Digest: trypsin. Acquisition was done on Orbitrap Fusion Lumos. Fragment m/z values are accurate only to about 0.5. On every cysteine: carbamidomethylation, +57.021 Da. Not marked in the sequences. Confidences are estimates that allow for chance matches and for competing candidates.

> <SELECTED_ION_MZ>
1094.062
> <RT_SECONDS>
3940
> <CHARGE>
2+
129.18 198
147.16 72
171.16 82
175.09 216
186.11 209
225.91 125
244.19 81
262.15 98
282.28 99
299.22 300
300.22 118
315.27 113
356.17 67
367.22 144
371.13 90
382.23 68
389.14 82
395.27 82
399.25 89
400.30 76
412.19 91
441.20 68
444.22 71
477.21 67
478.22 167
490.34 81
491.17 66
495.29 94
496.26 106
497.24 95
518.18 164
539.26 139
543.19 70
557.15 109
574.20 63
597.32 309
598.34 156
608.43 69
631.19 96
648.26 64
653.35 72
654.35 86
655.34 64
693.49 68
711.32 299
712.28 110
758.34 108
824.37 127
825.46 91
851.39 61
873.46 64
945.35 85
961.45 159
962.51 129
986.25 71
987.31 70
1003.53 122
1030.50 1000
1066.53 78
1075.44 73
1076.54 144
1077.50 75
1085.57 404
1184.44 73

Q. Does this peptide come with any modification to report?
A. No, none to report.

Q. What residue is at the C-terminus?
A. That is arginine (R).

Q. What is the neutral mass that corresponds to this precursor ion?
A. In daltons, 2186.109, from (m/z − 1.00728) × 2.

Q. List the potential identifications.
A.
- QGLITLQDDELHINPTHSR - very strong

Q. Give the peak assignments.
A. 175.09 y1+, 262.15 y2+, 399.25 y3+, 597.32 y5+, 711.32 y6+, 824.37 y7+, 961.45 y8+, 1030.50 y18++, 186.11 b2+, 299.22 b3+, 412.19 b4+, 244.19 y2-H2O+, 382.23 y3-NH3+, 395.27 b4-NH3+, 495.29 b5-H2O+, 496.26 b5-NH3+, 608.43 b6-H2O+, 851.39 b8-H2O+, 712.28 y6+ M+1

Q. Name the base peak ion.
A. m/z: 1030.50 | Ion: y18++ | Description: the last 18 residues (GLITLQDDELHINPTHSR), charge 2+